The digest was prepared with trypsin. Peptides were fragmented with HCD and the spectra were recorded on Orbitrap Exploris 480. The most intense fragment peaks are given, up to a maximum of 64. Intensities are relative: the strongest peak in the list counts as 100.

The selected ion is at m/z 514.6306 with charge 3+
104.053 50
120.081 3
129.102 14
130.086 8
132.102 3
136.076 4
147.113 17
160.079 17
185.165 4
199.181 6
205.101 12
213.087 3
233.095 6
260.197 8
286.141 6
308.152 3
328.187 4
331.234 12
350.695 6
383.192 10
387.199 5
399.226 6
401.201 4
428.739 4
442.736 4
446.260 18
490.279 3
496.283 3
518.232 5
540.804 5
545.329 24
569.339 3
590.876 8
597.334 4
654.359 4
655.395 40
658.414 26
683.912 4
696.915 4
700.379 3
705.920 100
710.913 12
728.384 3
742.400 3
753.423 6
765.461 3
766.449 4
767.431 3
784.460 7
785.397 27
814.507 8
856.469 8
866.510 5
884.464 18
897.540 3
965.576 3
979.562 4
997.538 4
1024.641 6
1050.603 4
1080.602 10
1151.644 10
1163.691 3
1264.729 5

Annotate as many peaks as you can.
104.053 [immonium M] | 129.102 [y1-H2O] | 130.086 [y1-NH3] | 147.113 [y1] | 205.101 [a2] | 233.095 [b2] | 260.197 [y2] | 286.141 [internal VDA] | 308.152 [b5^2] | 328.187 [internal LVD] | 331.234 [y3] | 387.199 [internal TER] | 399.226 [internal LVDA] | 442.736 [b8^2] | 446.260 [y4] | 545.329 [y5] | 590.876 [y11^2] | 655.395 [y12^2] | 658.414 [y6] | 696.915 [y13-H2O^2] | 705.920 [y13^2] | 785.397 [b7] | 814.507 [y8] | 856.469 [a8] | 884.464 [b8] | 1024.641 [y10]

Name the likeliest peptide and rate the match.
MTERPIGVLVDALK - 0.99

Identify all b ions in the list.
b2, b5, b7 and b8.

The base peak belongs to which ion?
m/z 705.920 is due to y13^2, that is, the last 13 residues (TERPIGVLVDALK), charge 2+.